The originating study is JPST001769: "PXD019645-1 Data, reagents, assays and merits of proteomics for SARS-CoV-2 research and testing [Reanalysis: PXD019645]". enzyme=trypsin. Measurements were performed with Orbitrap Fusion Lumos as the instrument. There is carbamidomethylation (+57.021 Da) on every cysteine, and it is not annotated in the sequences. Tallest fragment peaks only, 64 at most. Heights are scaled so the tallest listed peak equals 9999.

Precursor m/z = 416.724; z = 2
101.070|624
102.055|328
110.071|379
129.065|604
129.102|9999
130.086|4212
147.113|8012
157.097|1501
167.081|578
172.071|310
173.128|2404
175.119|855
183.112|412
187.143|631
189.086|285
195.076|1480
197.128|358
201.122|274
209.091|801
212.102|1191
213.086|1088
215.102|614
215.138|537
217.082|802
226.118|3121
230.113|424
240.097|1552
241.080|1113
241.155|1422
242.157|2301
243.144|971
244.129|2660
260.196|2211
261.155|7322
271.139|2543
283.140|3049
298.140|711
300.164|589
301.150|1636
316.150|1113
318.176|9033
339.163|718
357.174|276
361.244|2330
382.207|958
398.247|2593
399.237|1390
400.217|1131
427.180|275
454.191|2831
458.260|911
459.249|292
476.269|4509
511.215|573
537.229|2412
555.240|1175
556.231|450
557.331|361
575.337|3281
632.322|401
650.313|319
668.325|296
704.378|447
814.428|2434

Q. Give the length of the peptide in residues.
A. 7 amino acid residues.

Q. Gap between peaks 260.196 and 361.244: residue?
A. Peak-to-peak difference 101.048; matches threonine (T), residue mass 101.048.

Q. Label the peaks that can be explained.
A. 147.11 (y1), 260.20 (y2), 361.24 (y3), 476.27 (y4), 575.34 (y5), 704.38 (y6), 357.17 (b3), 129.10 (y1-H2O), 130.09 (y1-NH3), 458.26 (y4-H2O), 459.25 (y4-NH3), 557.33 (y5-H2O), 240.10 (b2-H2O), 241.08 (b2-NH3), 339.16 (b3-H2O), 454.19 (b4-H2O), 555.24 (b5-H2O), 668.33 (b6-H2O), 101.07 (a1), 230.11 (a2), 298.14 (int(VDT-H2O)), 316.15 (int(VDT)), 102.06 (imm(E))

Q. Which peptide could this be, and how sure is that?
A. QEVDTLK (0.99)

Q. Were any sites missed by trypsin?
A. None present.

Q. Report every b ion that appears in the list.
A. b3.

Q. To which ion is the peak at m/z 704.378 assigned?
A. The peak at m/z 704.378 comes from y6, that is, the last 6 residues (EVDTLK), charge 1+.